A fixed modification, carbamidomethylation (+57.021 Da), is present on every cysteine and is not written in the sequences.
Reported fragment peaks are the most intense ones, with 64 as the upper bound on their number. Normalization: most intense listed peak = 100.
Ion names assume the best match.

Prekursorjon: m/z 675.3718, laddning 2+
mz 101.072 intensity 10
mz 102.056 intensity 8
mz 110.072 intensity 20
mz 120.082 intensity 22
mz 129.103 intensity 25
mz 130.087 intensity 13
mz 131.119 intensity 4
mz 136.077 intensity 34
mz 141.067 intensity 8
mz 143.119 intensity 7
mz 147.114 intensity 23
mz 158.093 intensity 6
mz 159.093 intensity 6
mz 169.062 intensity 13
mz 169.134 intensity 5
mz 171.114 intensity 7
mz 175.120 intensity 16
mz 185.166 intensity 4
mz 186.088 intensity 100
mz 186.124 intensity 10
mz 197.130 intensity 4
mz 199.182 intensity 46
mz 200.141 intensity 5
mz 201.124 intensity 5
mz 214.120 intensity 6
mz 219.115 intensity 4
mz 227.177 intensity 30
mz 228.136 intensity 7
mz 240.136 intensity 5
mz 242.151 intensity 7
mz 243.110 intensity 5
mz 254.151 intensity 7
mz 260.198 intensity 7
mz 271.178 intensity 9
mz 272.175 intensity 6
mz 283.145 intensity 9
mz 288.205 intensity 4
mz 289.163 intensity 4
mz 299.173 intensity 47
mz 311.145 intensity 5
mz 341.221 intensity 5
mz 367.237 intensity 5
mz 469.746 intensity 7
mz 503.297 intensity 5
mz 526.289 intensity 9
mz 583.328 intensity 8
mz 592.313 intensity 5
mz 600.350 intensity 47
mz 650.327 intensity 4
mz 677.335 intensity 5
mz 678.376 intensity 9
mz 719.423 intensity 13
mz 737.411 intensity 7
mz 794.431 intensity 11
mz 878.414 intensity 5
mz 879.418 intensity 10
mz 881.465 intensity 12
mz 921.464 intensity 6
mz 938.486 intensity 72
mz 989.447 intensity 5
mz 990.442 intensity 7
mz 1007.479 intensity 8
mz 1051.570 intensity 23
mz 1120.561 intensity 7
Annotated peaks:
m/z 186.09: b2+
m/z 938.49: y9+
m/z 299.17: b3+
m/z 600.35: y5+
m/z 199.18: LI-CO internal
m/z 227.18: LI internal
m/z 1051.57: y10+
m/z 110.07: immonium H
m/z 175.12: y1+
m/z 169.06: b2-NH3+
m/z 881.47: y8+
m/z 794.43: y7+
m/z 526.29: y10++
m/z 271.18: a3+
m/z 583.33: y5-NH3+
m/z 469.75: y9++
m/z 143.12: IG-CO internal
m/z 228.14: NL internal
m/z 171.11: IG internal
m/z 737.41: y6+
m/z 921.46: y9-NH3+
m/z 158.09: a2+
m/z 200.14: NL-CO internal
m/z 503.30: y4+
m/z 341.22: NLI internal
m/z 289.16: y2+
Sequence: ANLIGSGHPTLNR
Confidence: secure
Modifications: none
Formula: C57H96N20O18
Calculated monoisotopic mass: 1348.7211 Da
Mass error: +5.8 ppm
Cleavages seen: 10 of 12
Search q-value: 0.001
Species: Candida albicans
Termini: one end was not made by the enzyme
Stretches of unproven order: A1-N2, T10-L11

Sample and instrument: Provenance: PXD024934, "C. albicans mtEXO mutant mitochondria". The specimen is from Candida albicans. Recorded for this sample: material: isolated mitochondria; extract: FASP trypsin digest. Proteolytic enzyme: trypsin. Instrument = LTQ Orbitrap Elite; fragmentation = HCD.